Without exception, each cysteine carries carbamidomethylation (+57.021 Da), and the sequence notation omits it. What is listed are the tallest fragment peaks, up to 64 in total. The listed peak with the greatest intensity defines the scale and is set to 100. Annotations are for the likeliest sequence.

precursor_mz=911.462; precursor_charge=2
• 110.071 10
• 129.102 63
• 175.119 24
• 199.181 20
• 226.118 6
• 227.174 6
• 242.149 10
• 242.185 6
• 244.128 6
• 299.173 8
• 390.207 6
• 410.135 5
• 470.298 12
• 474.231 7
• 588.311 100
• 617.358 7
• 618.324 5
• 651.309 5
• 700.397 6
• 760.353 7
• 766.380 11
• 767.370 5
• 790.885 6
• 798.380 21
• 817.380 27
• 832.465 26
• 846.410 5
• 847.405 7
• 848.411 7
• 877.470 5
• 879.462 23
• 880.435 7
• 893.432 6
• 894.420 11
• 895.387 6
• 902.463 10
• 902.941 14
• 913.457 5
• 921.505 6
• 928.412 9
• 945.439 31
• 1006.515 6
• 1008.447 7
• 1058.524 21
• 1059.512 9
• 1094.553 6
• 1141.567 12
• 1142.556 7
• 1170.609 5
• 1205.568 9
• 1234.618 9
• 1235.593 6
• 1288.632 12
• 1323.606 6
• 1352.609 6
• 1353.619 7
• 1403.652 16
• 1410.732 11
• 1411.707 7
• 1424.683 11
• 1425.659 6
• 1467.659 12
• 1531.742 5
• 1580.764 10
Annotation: y1 +R at 175.119, y4 +GTG at 390.207, y6 +PT at 588.311, y8 +GD at 760.353, y9 +G at 817.380, y10 +Q at 945.439, y11 +I at 1058.524, y12 +M[Oxidation] at 1205.568, y13 +F at 1352.609, y14 +D at 1467.659, y15 2+ +K at 798.380, b2 +II at 227.174, b4 +KD at 470.298, b5 +F at 617.358, b7 +M[Oxidation]I at 877.470, b11 at 1234.618, y5-NH3 at 474.231, y10-NH3 at 928.412, y12-CH4SO at 1141.567, y13-CH4SO at 1288.632, y14-CH4SO at 1403.652, y15-CH4SO at 1531.742, y15-CH4SO 2+ at 766.380, y16-NH3 2+ at 846.410, b11-CH4SO at 1170.609, a2 at 199.181, parent-CH4SO 2+ at 879.462, parent-H2O 2+ at 902.463, parent-NH3 2+ at 902.941, IQ internal at 242.149, IK internal at 242.185, KD internal at 244.128, IQG internal at 299.173, DFM[Oxidation] internal at 410.135, y13 M+1 at 1353.619
Suggested sequence: IIKDFM[Oxidation]IQGGDPTGTGR [secure]
Mods: oxidation on M6 | Intensity explained: 64% | Backbone bonds with an ion: 11 of 16 | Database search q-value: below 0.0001 | Protein match: Peptidyl-prolyl cis-trans isomerase-like 1 (PPIL1, Q9Y3C6) | Position in protein: 56-72 | Observed mass: 1820.909 Da

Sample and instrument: Source species: Homo sapiens. Experimental condition: material: integrin adhesion complexes from keratinocytes; time: 72 h culture; extract: DTBP-crosslinked integrin adhesion complex isolation, in-gel trypsin digestion. Enzyme: trypsin. For these measurements the instrument was Q Exactive HF.